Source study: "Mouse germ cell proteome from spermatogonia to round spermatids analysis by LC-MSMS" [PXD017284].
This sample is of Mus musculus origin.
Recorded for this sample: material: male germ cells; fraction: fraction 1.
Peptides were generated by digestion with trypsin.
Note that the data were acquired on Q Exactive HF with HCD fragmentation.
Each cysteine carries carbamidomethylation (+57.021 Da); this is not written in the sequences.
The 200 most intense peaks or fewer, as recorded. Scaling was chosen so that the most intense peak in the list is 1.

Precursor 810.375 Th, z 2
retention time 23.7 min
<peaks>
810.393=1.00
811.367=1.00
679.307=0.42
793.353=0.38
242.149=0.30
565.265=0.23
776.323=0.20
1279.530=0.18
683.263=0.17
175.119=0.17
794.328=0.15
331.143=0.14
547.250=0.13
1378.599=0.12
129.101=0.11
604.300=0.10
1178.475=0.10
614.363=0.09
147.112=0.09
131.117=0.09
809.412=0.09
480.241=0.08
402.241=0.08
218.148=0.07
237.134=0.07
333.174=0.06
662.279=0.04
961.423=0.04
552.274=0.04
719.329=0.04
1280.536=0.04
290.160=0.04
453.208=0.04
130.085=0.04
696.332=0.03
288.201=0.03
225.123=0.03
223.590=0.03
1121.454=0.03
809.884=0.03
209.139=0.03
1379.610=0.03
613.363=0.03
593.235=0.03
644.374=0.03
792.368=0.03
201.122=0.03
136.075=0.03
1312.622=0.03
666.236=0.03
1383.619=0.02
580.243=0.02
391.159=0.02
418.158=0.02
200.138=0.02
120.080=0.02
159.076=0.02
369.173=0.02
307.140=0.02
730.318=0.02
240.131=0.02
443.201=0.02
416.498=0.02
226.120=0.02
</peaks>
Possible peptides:
* IQVTGCNQDSDVQR	0.99
Modified residues: only the fixed ones
Monoisotopic mass: 1618.7369 Da
Matched intensity: 19%
Backbone bonds with an ion: 9 of 13
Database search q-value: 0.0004
Observed mass: 1618.735 Da
Interpreted peaks:
* 242.149 = b2
* 1279.530 = y11
* 175.119 = y1
* 1378.599 = y12
* 604.300 = y5
* 1178.475 = y10
* 402.241 = y3
* 961.423 = y8
* 719.329 = y6
* 1280.536 = y11 iso1
* 225.123 = b2-NH3
* 1121.454 = y9
* 1379.610 = y12 iso1